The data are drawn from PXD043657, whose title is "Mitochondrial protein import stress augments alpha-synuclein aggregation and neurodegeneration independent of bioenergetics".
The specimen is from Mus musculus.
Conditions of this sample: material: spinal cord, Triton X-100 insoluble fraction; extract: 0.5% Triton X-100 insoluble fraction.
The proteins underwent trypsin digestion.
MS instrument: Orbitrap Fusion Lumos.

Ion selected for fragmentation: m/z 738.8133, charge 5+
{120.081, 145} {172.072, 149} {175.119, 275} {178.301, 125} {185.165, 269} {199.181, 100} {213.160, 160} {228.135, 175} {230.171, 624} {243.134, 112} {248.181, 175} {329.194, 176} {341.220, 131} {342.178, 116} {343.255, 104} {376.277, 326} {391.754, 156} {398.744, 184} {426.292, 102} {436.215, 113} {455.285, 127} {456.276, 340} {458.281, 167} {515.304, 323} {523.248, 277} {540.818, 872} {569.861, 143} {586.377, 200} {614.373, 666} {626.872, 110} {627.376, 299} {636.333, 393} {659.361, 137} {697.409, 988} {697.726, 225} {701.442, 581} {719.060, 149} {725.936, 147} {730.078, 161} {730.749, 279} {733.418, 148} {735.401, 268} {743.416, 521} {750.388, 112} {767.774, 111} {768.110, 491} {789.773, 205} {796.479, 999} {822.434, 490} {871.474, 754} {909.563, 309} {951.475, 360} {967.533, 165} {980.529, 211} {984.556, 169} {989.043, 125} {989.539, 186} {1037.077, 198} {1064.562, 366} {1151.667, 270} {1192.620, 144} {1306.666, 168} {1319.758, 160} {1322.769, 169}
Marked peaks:
  175.119 y1+
  329.194 y3+
  391.754 y7++
  456.276 y8++
  626.872 y11++
  343.255 b1+
  458.281 b2+
  515.304 b3+
  614.373 b4+
  743.416 b5+
  871.474 b6+
  984.556 b7+
  967.533 b7-NH3+
  586.377 a4+
  735.401 precursor-NH3^5
  341.220 NIL internal
  342.178 LNN internal
  230.171 tag ion
Best match: [+229.1629]-IDGVEQLNNILVIGM[+15.9949]TNRPDLIDEALLRPGR
Estimated probability: 90%
Modifications: a TMT 6/10/11-plex tag on the N-terminus and oxidation on M15
Elemental formula: C157[13C]4H274N45[15N]O50S
Monoisotopic mass: 3689.0137 Da
Bonds covered: 12 of 30
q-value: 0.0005
Protein's organism: Mus musculus
Measured neutral mass: 3689.030 Da